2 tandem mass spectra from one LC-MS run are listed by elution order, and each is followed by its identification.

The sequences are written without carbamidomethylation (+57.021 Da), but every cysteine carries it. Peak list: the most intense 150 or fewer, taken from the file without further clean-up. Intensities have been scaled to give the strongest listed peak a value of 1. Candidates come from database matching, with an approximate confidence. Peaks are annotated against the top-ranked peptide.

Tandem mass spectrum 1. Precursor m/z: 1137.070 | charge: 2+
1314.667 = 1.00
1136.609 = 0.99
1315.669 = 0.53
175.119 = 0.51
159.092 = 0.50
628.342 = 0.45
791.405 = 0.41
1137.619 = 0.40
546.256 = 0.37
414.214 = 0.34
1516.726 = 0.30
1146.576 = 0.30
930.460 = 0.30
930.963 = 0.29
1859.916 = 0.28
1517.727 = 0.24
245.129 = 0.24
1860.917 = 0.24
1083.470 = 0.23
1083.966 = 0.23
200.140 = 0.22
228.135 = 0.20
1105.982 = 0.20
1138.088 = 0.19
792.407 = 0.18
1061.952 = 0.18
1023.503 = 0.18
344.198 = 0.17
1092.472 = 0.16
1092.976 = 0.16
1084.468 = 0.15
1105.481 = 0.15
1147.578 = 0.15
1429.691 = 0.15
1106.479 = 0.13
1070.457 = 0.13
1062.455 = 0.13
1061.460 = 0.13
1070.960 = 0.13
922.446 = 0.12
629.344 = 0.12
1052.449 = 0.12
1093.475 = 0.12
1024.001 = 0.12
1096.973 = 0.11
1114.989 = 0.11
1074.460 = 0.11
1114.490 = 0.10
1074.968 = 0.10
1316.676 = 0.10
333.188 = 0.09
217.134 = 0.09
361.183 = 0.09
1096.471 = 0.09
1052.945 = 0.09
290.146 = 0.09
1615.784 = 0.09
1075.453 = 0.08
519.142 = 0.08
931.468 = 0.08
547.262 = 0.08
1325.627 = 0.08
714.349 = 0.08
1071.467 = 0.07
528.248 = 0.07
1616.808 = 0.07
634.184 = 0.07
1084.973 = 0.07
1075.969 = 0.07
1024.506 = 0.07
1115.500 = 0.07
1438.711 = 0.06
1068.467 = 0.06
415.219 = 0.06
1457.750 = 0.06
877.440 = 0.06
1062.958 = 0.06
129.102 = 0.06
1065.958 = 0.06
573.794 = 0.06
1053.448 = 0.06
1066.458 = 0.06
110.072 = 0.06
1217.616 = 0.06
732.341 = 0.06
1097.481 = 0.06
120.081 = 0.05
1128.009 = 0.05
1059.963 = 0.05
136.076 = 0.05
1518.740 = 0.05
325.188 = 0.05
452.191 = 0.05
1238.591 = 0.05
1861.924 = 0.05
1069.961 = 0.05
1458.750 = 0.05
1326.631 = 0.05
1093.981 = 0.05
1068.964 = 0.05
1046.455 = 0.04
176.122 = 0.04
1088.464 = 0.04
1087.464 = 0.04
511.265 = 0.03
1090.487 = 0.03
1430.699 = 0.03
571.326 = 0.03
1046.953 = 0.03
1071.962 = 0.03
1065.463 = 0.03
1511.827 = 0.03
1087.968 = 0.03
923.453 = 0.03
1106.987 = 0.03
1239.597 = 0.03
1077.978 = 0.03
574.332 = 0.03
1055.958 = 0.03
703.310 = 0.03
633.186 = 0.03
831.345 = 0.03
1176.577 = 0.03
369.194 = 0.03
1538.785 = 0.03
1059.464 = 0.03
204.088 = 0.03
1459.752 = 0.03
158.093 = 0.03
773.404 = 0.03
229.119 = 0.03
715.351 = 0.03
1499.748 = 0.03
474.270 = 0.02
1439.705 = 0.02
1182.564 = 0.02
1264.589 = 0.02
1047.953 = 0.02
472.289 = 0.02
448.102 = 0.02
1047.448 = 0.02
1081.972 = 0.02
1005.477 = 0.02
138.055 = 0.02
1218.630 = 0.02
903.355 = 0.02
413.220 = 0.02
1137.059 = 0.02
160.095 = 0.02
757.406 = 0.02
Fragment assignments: F immonium = 120.081, y1-NH3 = 158.093, W immonium = 159.092, W immonium isotope = 160.095, y1 = 175.119, y1 isotope = 176.122, a2 = 200.140, int(PF-CO) = 217.134, b2 = 228.135, int(PF) = 245.129, y3 = 333.188, int(PFV) = 344.198, b3 = 414.214, b3 isotope = 415.219, b4 = 511.265, int(PFVSD) = 546.256, int(PFVSD) isotope = 547.262, y12²⁺ = 573.794, y6 = 574.332, b6 = 757.406, y9 = 877.440, y19²⁺ = 930.460, y19²⁺ isotope = 930.963, y19²⁺ 2nd isotope = 931.468, y20²⁺ = 1023.503, y20²⁺ isotope = 1024.001, y20²⁺ 2nd isotope = 1024.506, parent²⁺ = 1137.059, y12 = 1146.576, y12 isotope = 1147.578, y13 = 1217.616, y13 isotope = 1218.630, y14 = 1314.667, y14 isotope = 1315.669, y14 2nd isotope = 1316.676, y15 = 1429.691, y15 isotope = 1430.699, y16 = 1516.726, y16 isotope = 1517.727, y16 2nd isotope = 1518.740, y17 = 1615.784, y19 = 1859.916, y19 isotope = 1860.917, y19 2nd isotope = 1861.924
Match: NLWPFVSDPAPTASSQ(+0.98)AAVSAR [0.90]
Calculated monoisotopic mass: 2272.1124 Da

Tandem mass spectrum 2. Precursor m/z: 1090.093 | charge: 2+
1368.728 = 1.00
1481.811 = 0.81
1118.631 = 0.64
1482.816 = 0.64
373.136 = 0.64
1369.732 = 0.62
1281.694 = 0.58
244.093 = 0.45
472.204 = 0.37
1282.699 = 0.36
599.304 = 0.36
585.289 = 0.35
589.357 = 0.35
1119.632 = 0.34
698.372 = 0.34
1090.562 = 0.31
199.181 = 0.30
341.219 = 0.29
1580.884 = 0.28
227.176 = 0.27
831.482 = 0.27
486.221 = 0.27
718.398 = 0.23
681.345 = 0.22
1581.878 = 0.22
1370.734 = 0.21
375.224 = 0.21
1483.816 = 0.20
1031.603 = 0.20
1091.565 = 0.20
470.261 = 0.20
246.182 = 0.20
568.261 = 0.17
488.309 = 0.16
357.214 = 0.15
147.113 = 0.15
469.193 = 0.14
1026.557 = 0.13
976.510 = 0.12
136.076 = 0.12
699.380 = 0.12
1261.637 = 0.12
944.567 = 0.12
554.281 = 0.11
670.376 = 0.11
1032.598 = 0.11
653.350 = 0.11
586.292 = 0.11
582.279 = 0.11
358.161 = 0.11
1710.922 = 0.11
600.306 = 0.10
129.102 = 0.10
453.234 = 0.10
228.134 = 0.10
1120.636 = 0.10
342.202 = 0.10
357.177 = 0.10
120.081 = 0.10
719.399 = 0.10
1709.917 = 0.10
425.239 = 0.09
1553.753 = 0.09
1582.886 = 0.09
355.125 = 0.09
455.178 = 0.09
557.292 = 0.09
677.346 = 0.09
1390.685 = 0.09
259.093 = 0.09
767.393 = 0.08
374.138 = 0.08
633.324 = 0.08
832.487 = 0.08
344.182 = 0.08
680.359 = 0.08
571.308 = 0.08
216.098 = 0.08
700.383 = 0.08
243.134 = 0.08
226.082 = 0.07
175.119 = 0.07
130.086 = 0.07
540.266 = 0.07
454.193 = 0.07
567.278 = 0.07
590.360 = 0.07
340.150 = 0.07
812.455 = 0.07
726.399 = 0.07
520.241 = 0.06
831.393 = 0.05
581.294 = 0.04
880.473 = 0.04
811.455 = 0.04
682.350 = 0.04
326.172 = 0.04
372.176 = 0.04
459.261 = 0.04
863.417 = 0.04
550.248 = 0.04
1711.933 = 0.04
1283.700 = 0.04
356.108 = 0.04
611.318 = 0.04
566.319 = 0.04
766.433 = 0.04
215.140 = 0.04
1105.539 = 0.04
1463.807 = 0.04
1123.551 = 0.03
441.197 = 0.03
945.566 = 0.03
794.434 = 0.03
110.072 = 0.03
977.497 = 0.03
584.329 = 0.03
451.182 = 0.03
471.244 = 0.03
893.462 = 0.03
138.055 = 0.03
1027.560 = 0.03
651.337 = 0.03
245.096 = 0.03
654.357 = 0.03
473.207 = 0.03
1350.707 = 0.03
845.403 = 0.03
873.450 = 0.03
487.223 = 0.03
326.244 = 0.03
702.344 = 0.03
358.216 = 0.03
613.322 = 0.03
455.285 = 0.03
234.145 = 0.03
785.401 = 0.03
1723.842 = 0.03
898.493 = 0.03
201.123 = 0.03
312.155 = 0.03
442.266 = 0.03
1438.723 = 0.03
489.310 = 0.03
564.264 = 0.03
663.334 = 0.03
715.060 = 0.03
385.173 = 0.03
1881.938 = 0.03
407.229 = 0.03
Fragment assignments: y1-H2O = 129.102, y1-NH3 = 130.086, Y immonium = 136.076, y1 = 147.113, a2 = 199.181, int(LS) = 201.123, int(TI) = 215.140, int(NE-CO) = 216.098, int(NE-H2O) = 226.082, b2 = 227.176, int(LN) = 228.134, int(LE) = 243.134, int(NE) = 244.093, int(NE) isotope = 245.096, y2 = 246.182, int(EE) = 259.093, int(LET-H2O) = 326.172, int(EEV-H2O) = 340.150, b3 = 341.219, int(EVL) = 342.202, int(LET) = 344.182, int(NEE-H2O) = 355.125, int(LNE) = 357.177, y3-H2O = 357.214, int(EEV) = 358.161, y3-H2O isotope = 358.216, int(NEE) = 373.136, int(NEE) isotope = 374.138, y3 = 375.224, a4 = 442.266, b4-NH3 = 453.234, b4 = 470.261, int(EEVL) = 471.244, int(NEEV) = 472.204, int(NEEV) isotope = 473.207, int(LNEE) = 486.221, int(LNEE) isotope = 487.223, y4 = 488.309, y4 isotope = 489.310, a5 = 571.308, b5-H2O = 581.294, b5-NH3 = 582.279, y5 = 589.357, y5 isotope = 590.360, b5 = 599.304, b5 isotope = 600.306, a6 = 670.376, b6-H2O = 680.359, b6-NH3 = 681.345, b6-NH3 isotope = 682.350, b6 = 698.372, b6 isotope = 699.380, b6 2nd isotope = 700.383, y6 = 718.398, y6 isotope = 719.399, b7-NH3 = 794.434, b7 = 811.455, y7 = 831.482, y7 isotope = 832.487, b8-H2O = 880.473, b8 = 898.493, y8 = 944.567, y8 isotope = 945.566, y9 = 1031.603, y9 isotope = 1032.598, y10 = 1118.631, y10 isotope = 1119.632, y10 2nd isotope = 1120.636, y11 = 1281.694, y11 isotope = 1282.699, y11 2nd isotope = 1283.700, y12-H2O = 1350.707, y12 = 1368.728, y12 isotope = 1369.732, y12 2nd isotope = 1370.734, y13-H2O = 1463.807, y13 = 1481.811, y13 isotope = 1482.816, y13 2nd isotope = 1483.816, y14 = 1580.884, y14 isotope = 1581.878, y14 2nd isotope = 1582.886, y15 = 1709.917, y15 isotope = 1710.922, y15 2nd isotope = 1711.933
Match: LLNEEVLSYSSLLETIEVK [0.99]
Calculated monoisotopic mass: 2178.1671 Da

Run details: Biological source: Homo sapiens. Sample details: material: kidney tissue; method: LC-MS/MS, Q Exactive HF. The protease used was trypsin. For these spectra the fragmentation method was HCD.